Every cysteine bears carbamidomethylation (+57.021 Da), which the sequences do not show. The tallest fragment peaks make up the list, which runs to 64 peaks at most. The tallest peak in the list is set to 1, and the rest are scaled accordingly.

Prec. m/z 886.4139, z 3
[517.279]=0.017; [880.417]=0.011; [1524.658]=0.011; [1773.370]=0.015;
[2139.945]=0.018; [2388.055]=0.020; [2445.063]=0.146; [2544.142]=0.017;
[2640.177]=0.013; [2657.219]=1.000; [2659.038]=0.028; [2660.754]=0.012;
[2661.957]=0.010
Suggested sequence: LVGPEQVM[Oxidation]CHNDQTWSELPICK [uncertain]
Assignments:
y(4)	517.28
precursor-H2O 3+	880.42
b(13)	1524.66
y(19)	2388.06
y(20)	2445.06
y(21)	2544.14
precursor	2657.22

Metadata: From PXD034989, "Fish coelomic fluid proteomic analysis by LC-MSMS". Sample conditions: organism: Oncorhynchus mykiss. The proteins were cleaved with trypsin. Mass spectrometer: timsTOF Pro.